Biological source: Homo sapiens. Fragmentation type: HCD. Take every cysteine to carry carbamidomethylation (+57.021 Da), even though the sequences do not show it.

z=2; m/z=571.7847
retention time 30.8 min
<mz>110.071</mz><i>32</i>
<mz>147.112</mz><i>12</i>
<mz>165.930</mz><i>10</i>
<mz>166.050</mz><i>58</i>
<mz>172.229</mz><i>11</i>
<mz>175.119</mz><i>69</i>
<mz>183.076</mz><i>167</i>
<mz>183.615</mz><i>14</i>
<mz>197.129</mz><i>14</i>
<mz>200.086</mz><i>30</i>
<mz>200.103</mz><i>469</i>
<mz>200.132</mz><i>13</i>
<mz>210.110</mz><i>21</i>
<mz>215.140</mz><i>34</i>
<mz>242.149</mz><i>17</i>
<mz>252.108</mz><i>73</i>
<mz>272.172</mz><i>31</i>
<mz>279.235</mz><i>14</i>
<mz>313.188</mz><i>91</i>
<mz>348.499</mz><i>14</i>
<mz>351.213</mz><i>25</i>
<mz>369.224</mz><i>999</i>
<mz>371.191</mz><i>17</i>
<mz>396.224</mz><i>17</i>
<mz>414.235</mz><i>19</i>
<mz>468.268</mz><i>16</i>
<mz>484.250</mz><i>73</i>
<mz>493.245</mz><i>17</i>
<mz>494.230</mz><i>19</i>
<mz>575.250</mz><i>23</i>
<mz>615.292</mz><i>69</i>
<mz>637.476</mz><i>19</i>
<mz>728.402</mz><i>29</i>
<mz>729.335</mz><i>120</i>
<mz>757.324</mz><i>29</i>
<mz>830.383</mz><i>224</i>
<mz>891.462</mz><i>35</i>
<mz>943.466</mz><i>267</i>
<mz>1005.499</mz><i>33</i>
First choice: AQLTNMDPPR (secure)
Modified residues: none
Chemical formula: C47H79N15O16S
Error: -0.1 ppm
Explained intensity: 84%
Bond coverage: 8 of 9
Protein's organism: Homo sapiens
Neutral mass: 1141.555 Da
Order not shown by the fragments: A1-Q2
What each peak is:
<mz>110.071</mz><i>32</i> <n/a>
<mz>147.112</mz><i>12</i> <n/a>
<mz>165.930</mz><i>10</i> <n/a>
<mz>166.050</mz><i>58</i> <n/a>
<mz>172.229</mz><i>11</i> <n/a>
<mz>175.119</mz><i>69</i> <y1>
<mz>183.076</mz><i>167</i> <b2-NH3>
<mz>183.615</mz><i>14</i> <n/a>
<mz>197.129</mz><i>14</i> <internal-LT-H2O>
<mz>200.086</mz><i>30</i> <n/a>
<mz>200.103</mz><i>469</i> <b2>
<mz>200.132</mz><i>13</i> <n/a>
<mz>210.110</mz><i>21</i> <n/a>
<mz>215.140</mz><i>34</i> <internal-LT>
<mz>242.149</mz><i>17</i> <internal-QL>
<mz>252.108</mz><i>73</i> <n/a>
<mz>272.172</mz><i>31</i> <y2>
<mz>279.235</mz><i>14</i> <n/a>
<mz>313.188</mz><i>91</i> <b3>
<mz>348.499</mz><i>14</i> <n/a>
<mz>351.213</mz><i>25</i> <y3-H2O>
<mz>369.224</mz><i>999</i> <y3>
<mz>371.191</mz><i>17</i> <n/a>
<mz>396.224</mz><i>17</i> <b4-H2O>
<mz>414.235</mz><i>19</i> <b4>
<mz>468.268</mz><i>16</i> <n/a>
<mz>484.250</mz><i>73</i> <y4>
<mz>493.245</mz><i>17</i> <n/a>
<mz>494.230</mz><i>19</i> <n/a>
<mz>575.250</mz><i>23</i> <n/a>
<mz>615.292</mz><i>69</i> <y5>
<mz>637.476</mz><i>19</i> <n/a>
<mz>728.402</mz><i>29</i> <n/a>
<mz>729.335</mz><i>120</i> <y6>
<mz>757.324</mz><i>29</i> <b7-NH3>
<mz>830.383</mz><i>224</i> <y7>
<mz>891.462</mz><i>35</i> <n/a>
<mz>943.466</mz><i>267</i> <y8>
<mz>1005.499</mz><i>33</i> <n/a>